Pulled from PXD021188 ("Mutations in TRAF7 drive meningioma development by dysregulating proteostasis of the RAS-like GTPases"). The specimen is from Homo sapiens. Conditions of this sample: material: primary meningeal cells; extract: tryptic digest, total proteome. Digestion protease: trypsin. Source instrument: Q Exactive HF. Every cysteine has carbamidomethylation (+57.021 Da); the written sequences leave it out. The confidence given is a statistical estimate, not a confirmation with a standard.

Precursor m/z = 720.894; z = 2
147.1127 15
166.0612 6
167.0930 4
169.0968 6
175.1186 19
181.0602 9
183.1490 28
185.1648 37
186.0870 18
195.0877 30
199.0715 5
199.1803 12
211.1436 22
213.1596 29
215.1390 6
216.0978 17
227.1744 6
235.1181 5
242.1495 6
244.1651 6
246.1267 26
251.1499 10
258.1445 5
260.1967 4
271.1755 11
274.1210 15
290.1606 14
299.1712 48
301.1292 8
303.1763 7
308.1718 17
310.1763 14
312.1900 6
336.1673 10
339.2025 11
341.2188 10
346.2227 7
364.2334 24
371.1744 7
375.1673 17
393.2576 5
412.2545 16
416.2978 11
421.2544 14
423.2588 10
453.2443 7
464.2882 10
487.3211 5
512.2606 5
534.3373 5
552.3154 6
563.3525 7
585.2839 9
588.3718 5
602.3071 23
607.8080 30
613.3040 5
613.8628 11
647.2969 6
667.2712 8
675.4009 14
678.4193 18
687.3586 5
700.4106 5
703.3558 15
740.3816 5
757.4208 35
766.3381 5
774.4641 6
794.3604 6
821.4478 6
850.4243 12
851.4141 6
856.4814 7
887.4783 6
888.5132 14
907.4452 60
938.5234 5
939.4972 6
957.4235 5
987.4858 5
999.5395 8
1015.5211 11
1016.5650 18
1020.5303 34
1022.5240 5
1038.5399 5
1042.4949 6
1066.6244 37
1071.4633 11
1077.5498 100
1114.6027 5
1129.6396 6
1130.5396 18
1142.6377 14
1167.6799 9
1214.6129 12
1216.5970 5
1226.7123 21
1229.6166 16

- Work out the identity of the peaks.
  y1 175.1186 | y2 303.1763 | y5 602.3071 | y6 703.3558 | y7 850.4243 | y8 907.4452 | y9 1020.5303 | y10 1077.5498 | y11 1214.6129 | y11(2+) 607.8080 | b2 227.1744 | b3 364.2334 | b4 421.2544 | b5 534.3373 | y5-NH3 585.2839 | b3-H2O 346.2227 | a2 199.1803 | a4 393.2576 | LHG internal 308.1718

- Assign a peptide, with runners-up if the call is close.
  ILHGLGFTPAMQR
How sure: 0.99